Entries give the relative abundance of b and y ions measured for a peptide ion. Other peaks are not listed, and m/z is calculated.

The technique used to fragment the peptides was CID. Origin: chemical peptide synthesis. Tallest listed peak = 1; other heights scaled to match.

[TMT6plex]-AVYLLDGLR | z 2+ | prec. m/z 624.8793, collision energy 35
230.629:0.06 = y_4++
301.207:0.08 = b_1
345.224:0.79 = y_3
400.276:0.10 = b_2
460.251:0.02 = y_4
563.339:0.10 = b_3
573.336:0.02 = y_5
676.423:0.18 = b_4
686.420:0.03 = y_6
789.507:0.10 = b_5
849.483:0.11 = y_7
904.534:1.00 = b_6
948.551:0.09 = y_8
961.556:0.10 = b_7
1074.640:0.06 = b_8

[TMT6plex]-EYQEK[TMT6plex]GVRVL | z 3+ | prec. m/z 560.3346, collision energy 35
359.213:0.25 = b_1
450.813:0.94 = y_6++
486.340:0.06 = y_4
515.335:0.12 = y_7++
543.361:0.12 = y_5
568.821:0.56 = b_5++
579.364:0.12 = y_8++
597.332:0.44 = b_6++
646.866:0.63 = b_7++
650.335:0.12 = b_3
660.896:1.00 = y_9++
779.377:0.38 = b_4

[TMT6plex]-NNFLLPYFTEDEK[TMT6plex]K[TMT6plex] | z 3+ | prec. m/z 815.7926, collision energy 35
344.213:0.10 = b_1
367.270:0.20 = y_2++
376.276:0.22 = y_1
431.792:0.95 = y_3++
458.256:0.20 = b_2
489.305:0.37 = y_4++
553.827:0.08 = y_5++
604.350:0.16 = y_6++
605.324:0.49 = b_3
677.885:0.16 = y_7++
718.409:0.84 = b_4
733.534:0.14 = y_2
759.416:0.10 = y_8++
807.943:0.66 = y_9++
831.493:1.00 = b_5
862.576:0.16 = y_3
864.485:0.42 = y_10++
921.027:0.30 = y_11++
928.545:0.03 = b_6
977.603:0.15 = y_4
994.561:0.19 = y_12++
1035.551:0.23 = b_13++
1051.582:0.22 = y_13++
1091.609:0.11 = b_7
1106.646:0.10 = y_5
1207.693:0.16 = y_6
1238.677:0.06 = b_8
1339.725:0.03 = b_9
1354.762:0.09 = y_7
1468.767:0.06 = b_10
1517.825:0.03 = y_8
1583.794:0.28 = b_11
1614.878:0.33 = y_9
1712.837:0.05 = b_12
1727.962:0.04 = y_10

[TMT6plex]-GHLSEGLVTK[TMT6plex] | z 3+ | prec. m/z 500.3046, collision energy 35
288.700:0.03 = y_3++
312.687:0.03 = b_4++
376.276:0.33 = y_1
377.208:0.17 = b_5++
405.719:0.51 = b_6++
424.251:0.07 = b_2
438.274:0.02 = y_6++
462.261:1.00 = b_7++
477.323:0.99 = y_2
481.790:0.07 = y_7++
511.795:0.65 = b_8++
537.335:0.04 = b_3
538.332:0.01 = y_8++
562.319:0.20 = b_9++
576.392:0.46 = y_3
624.367:0.03 = b_4
689.476:0.03 = y_4
746.497:0.05 = y_5
753.409:0.02 = b_5
810.431:0.05 = b_6
923.515:0.06 = b_7

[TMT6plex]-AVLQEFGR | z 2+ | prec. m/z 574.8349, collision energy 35
175.119:0.06 = y_1
232.140:0.02 = y_2
301.207:0.20 = b_1
379.209:0.85 = y_3
400.276:0.23 = b_2
508.251:0.05 = y_4
513.360:0.23 = b_3
636.310:0.07 = y_5
641.418:0.25 = b_4
749.394:0.22 = y_6
770.461:1.00 = b_5
848.462:0.25 = y_7
917.529:0.16 = b_6
974.551:0.15 = b_7

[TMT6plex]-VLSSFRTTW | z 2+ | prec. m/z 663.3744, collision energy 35
205.097:0.06 = y_1
306.145:0.08 = y_2
329.239:0.47 = b_1
407.193:0.01 = y_3
442.323:0.27 = b_2
460.282:0.52 = b_6++
499.259:0.03 = y_8++
510.806:0.17 = b_7++
529.355:0.24 = b_3
561.329:0.57 = b_8++
563.294:0.11 = y_4
616.387:0.21 = b_4
710.362:0.06 = y_5
763.455:0.18 = b_5
797.394:0.20 = y_6
884.426:0.51 = y_7
919.556:0.03 = b_6
997.510:1.00 = y_8
1020.604:0.01 = b_7
1121.652:0.03 = b_8

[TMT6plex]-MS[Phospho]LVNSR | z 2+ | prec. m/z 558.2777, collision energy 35
175.119:0.12 = y_1
262.151:0.16 = y_2
294.677:0.01 = y_5++
361.211:0.09 = b_1
376.194:0.69 = y_3
378.176:0.17 = y_6++
475.262:0.26 = y_4
528.209:0.39 = b_2
588.346:1.00 = y_5
641.293:0.07 = b_3
740.362:0.42 = b_4
755.345:0.04 = y_6
854.404:0.23 = b_5
941.436:0.07 = b_6

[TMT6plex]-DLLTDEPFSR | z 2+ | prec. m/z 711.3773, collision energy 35
345.197:0.10 = b_1
458.281:0.08 = b_2
506.272:0.51 = y_4
571.365:0.10 = b_3
635.315:0.78 = y_5
672.413:0.05 = b_4
750.342:0.03 = y_6
787.440:1.00 = b_5
851.389:0.06 = y_7
916.482:0.39 = b_6
964.473:0.07 = y_8
1077.557:0.09 = y_9
1160.604:0.03 = b_8
1247.636:0.02 = b_9

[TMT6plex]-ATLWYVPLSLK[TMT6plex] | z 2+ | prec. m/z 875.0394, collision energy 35
301.207:0.05 = b_1
376.276:0.11 = y_1
402.255:0.11 = b_2
443.302:0.01 = y_6++
489.360:0.06 = y_2
515.339:0.23 = b_3
576.392:0.11 = y_3
674.416:0.01 = y_9++
689.476:0.03 = y_4
701.418:0.31 = b_4
786.529:1.00 = y_5
864.482:0.24 = b_5
885.597:0.19 = y_6
963.550:0.56 = b_6
1048.660:0.27 = y_7
1173.687:0.04 = b_8
1234.740:0.20 = y_8
1260.719:0.02 = b_9
1347.824:0.05 = y_9
1373.803:0.01 = b_10
1448.871:0.06 = y_10

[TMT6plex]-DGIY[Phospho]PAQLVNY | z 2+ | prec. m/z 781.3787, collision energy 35
182.081:0.01 = y_1
296.124:0.60 = y_2
345.197:0.05 = b_1
395.193:0.20 = y_3
402.219:0.06 = b_2
508.277:0.18 = y_4
515.303:1.00 = b_3
636.335:0.14 = y_5
707.372:0.13 = y_6
758.332:0.79 = b_4
804.425:0.57 = y_7
855.385:0.02 = b_5
926.422:0.11 = b_6
1047.455:0.94 = y_8
1054.481:0.30 = b_7
1160.539:0.02 = y_9
1167.565:0.35 = b_8
1217.560:0.05 = y_10
1266.633:1.00 = b_9

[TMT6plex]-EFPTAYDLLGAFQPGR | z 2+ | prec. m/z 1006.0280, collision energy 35
329.193:0.08 = y_3
359.213:0.31 = b_1
457.252:0.03 = y_4
479.777:0.02 = y_9++
506.281:0.43 = b_2
603.334:0.04 = b_3
604.320:0.10 = y_5
618.822:0.01 = y_11++
675.357:0.07 = y_6
704.382:0.10 = b_4
732.379:0.26 = y_7
775.419:0.17 = b_5
826.925:0.05 = y_15++
845.463:0.11 = y_8
938.482:0.10 = b_6
958.547:0.92 = y_9
1053.509:0.72 = b_7
1073.574:0.16 = y_10
1166.593:0.15 = b_8
1236.637:0.21 = y_11
1279.677:0.14 = b_9
1307.674:0.13 = y_12
1336.699:0.07 = b_10
1407.736:0.10 = b_11
1408.722:0.15 = y_13
1505.775:1.00 = y_14
1554.804:0.09 = b_12
1652.843:0.33 = y_15
1682.863:0.18 = b_13
1836.937:0.02 = b_15

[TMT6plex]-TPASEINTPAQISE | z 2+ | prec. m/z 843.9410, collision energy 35
331.218:0.05 = b_1
348.177:0.03 = y_3
476.235:0.03 = y_4
499.308:0.05 = b_3
586.340:0.02 = b_4
644.325:0.70 = y_6
715.382:0.10 = b_5
745.373:0.18 = y_7
828.466:0.20 = b_6
859.416:0.07 = y_8
942.509:0.23 = b_7
972.500:0.05 = y_9
1043.557:1.00 = b_8
1188.574:0.03 = y_11
1211.647:0.05 = b_10
1339.706:0.10 = b_11
1356.664:0.08 = y_13

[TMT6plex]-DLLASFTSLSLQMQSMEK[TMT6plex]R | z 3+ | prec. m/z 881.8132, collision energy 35
266.692:0.10 = y_2++
331.213:0.03 = y_3++
345.197:0.39 = b_1
440.250:0.04 = y_5++
458.281:0.28 = b_2
504.279:0.07 = y_6++
532.377:0.20 = y_2
569.799:0.15 = y_7++
571.365:0.48 = b_3
633.828:0.08 = y_8++
642.402:0.42 = b_4
661.419:0.04 = y_3
690.370:0.14 = y_9++
729.434:0.33 = b_5
733.886:0.20 = y_10++
790.429:0.11 = y_11++
792.460:0.19 = y_4
833.945:0.12 = y_12++
958.003:0.32 = y_14++
977.551:0.17 = b_7
1001.519:0.68 = y_15++
1007.551:0.15 = y_6
1037.037:1.00 = y_16++
1064.583:0.11 = b_8
1093.579:0.55 = y_17++
1138.591:0.24 = y_7
1150.121:0.56 = y_18++
1177.667:0.08 = b_9
1235.160:0.38 = b_18++
1264.699:0.08 = b_10
1266.650:0.19 = y_8
1377.783:0.01 = b_11
1379.734:0.11 = y_9
1466.766:0.11 = y_10
1505.841:0.06 = b_12
1579.850:0.02 = y_11
1636.882:0.02 = b_13
1666.882:0.03 = y_12
1767.929:0.02 = y_13

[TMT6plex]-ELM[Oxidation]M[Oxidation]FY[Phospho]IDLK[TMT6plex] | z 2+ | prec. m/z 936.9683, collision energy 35
359.213:0.13 = b_1
376.276:0.87 = y_1
472.297:0.15 = b_2
480.754:0.03 = y_5++
489.360:1.00 = y_2
554.288:0.02 = y_6++
604.387:0.14 = y_3
619.332:0.14 = b_3
627.806:0.05 = y_7++
701.323:0.09 = y_8++
717.471:0.21 = y_4
757.866:0.17 = y_9++
766.368:0.22 = b_4
913.436:0.86 = b_5
960.500:0.11 = y_5
1107.569:0.17 = y_6
1156.466:0.09 = b_6
1254.604:0.11 = y_7
1269.550:0.09 = b_7
1384.577:0.53 = b_8
1401.640:0.10 = y_8
1497.661:0.17 = b_9
1514.724:0.05 = y_9